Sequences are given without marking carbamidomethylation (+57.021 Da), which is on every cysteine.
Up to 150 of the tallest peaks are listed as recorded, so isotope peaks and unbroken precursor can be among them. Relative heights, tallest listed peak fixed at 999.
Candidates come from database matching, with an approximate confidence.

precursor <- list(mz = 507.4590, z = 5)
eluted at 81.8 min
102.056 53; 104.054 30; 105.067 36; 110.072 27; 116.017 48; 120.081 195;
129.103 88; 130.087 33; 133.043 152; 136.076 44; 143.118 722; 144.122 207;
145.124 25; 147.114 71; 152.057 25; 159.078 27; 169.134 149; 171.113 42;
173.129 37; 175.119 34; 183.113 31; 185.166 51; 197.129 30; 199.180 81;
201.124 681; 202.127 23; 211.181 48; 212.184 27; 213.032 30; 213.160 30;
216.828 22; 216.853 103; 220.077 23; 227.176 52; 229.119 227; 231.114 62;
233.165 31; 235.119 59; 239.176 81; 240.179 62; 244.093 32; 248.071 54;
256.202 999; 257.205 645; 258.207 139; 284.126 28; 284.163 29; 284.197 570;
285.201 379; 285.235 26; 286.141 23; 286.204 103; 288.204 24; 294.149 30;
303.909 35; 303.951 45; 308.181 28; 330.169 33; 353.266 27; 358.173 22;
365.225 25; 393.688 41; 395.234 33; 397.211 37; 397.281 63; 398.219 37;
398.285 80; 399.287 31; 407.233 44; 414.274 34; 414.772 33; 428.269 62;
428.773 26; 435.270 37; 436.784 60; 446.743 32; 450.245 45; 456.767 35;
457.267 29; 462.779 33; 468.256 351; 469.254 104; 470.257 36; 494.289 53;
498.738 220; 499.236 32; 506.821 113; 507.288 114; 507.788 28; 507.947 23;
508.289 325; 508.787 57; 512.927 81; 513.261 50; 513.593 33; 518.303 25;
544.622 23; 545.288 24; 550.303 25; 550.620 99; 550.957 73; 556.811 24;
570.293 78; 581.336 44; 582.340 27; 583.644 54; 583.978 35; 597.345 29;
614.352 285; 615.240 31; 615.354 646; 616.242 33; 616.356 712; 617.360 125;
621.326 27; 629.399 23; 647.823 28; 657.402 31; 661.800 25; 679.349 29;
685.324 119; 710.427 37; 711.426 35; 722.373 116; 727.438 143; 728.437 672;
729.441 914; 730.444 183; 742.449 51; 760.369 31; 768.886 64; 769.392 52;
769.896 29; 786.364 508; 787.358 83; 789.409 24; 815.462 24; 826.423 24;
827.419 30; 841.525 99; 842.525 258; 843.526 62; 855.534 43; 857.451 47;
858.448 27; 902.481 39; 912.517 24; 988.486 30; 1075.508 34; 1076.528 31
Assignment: KKLDSLGLCPVSCSMEFIPHSK
Probability correct: 90%
Modifications: only the fixed ones
Formula: C110H181N29O33S3
Precursor error: +1.9 ppm
Organism: Mus musculus
Precursor neutral mass: 2532.259 Da
Residues whose order the peaks leave open: L3-G7, C9-P10, S12-C13, E16-F17, P19-S21
What each peak is:
102.056,immonium E
104.054,immonium M
110.072,immonium H
120.081,immonium F
129.103,b2^2+
130.087,y1-NH3
133.043,immonium C(cam)
147.114,y1
330.169,y8^3+
428.269,b8^2+
428.773,b8^2+ iso1
450.245,y4-H2O
468.256,y4
556.811,b10^2+
581.336,y5
582.340,y5 iso1
597.345,b11-H2O^2+
661.800,y11^2+
742.449,b7
855.534,b8
857.451,y7
858.448,y7 iso1
988.486,y8
1075.508,y9

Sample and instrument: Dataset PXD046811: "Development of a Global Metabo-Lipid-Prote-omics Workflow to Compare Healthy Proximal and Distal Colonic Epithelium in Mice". Organism of origin: Mus musculus. Conditions of this sample: genotype: wild type; health: healthy. Digestion: trypsin. Tandem mass spectra were obtained on Q Exactive HF-X by means of HCD fragmentation.